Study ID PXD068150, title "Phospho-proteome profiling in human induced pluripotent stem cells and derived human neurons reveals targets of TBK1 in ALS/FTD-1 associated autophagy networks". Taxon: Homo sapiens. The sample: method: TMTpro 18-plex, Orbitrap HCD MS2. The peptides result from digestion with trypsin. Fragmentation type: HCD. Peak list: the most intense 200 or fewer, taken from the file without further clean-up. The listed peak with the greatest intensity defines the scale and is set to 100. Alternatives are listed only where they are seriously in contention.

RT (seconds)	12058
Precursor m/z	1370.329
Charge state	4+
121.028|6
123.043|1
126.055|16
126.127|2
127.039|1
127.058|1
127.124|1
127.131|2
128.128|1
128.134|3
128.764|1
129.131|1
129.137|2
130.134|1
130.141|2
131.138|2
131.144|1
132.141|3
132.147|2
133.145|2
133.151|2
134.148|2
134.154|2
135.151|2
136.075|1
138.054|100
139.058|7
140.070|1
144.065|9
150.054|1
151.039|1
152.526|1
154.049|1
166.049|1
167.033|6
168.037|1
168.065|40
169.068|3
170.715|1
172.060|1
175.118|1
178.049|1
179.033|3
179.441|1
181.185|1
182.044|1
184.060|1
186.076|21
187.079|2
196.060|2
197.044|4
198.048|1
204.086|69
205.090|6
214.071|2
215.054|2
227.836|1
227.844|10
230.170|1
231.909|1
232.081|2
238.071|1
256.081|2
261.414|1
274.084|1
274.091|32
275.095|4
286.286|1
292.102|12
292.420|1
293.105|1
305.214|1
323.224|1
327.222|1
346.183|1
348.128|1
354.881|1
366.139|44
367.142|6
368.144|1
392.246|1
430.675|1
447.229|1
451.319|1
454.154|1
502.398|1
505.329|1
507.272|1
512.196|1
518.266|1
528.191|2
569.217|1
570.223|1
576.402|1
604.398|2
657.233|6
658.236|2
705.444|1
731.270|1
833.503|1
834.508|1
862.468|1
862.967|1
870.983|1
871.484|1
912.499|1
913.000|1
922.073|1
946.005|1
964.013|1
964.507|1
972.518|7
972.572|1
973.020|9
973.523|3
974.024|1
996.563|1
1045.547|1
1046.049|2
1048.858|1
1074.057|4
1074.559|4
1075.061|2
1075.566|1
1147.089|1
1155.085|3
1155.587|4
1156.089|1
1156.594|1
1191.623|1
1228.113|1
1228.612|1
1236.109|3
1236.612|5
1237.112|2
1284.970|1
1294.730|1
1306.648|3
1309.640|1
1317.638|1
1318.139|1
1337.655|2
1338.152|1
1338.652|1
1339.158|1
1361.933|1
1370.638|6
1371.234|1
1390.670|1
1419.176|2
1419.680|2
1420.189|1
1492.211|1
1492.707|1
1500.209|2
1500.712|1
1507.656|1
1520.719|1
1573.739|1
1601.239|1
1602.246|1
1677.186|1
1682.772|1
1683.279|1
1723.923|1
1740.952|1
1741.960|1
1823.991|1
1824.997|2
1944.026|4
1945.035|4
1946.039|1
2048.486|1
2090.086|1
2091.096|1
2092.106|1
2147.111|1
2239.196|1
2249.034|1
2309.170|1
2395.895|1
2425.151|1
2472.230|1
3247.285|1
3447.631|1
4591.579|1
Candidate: (+304.21)-SLVTQYLNATGNR with an N-glycan of about 3737 Da, composition not settled (strong)
Precursor neutral mass: 5477.287 Da
Fragment ions: ox HexNAc fragment 138.054 | ox HexNAc 204.086 | ox HexHexNAc 366.139 | ox HexNAc-2H2O 168.065 | ox NeuAc-H2O 274.091 | ox HexNAc-H2O 186.076 | ox NeuAc 292.102 | Y1++ isotope 973.020 | ox HexNAc fragment 144.065 | Y1++ 972.518 | ox HexNAc fragment isotope 139.058 | ox HexNAc isotope 205.090 | ox HexHexNAc isotope 367.142 | ox HexHexNAcNeuAc 657.233 | Y4++ isotope 1236.612 | Y3++ isotope 1155.587 | Y1 isotope 1945.035 | Y1 1944.026 | Y2++ isotope 1074.559 | Y2++ 1074.057 | ox NeuAc-H2O isotope 275.095 | Y4++ 1236.109 | Y3++ 1155.085 | ox HexNAc-2H2O isotope 169.068 | Y1++ 2nd isotope 973.523 | reporter 132.141 | reporter 128.134 | ox HexNAc-H2O isotope 187.079 | reporter 130.141 | Y4++ 2nd isotope 1237.112 | reporter 132.147 | reporter 126.127 | ox HexHexNAcNeuAc isotope 658.236 | reporter 127.131 | reporter 129.137 | reporter 133.151 | reporter 133.145 | reporter 134.148 | reporter 131.138 | b3 604.398 | reporter 135.151 | ox Hex2HexNAc 528.191 | Y1+Fuc++ isotope 1046.049 | Y2++ 2nd isotope 1075.061 | reporter 134.154 | reporter 130.134 | Y1+Fuc++ 1045.547 | Y1+Fuc 2090.086 | reporter 128.128 | reporter 129.131 | ox NeuAc isotope 293.105 | reporter 127.124 | reporter 131.144 | Y1+Fuc isotope 2091.096 | b5 833.503 | y1 175.118 | b2 505.329 | Y3++ 2nd isotope 1156.089 | y3 346.183 | Y1+Fuc 2nd isotope 2092.106 | Y1 2nd isotope 1946.039 | intact tag 305.214 | ox HexHexNAc 2nd isotope 368.144 | Y2++ 3rd isotope 1075.566 | Y1++ 3rd isotope 974.024 | b5 isotope 834.508 | Y3++ 3rd isotope 1156.594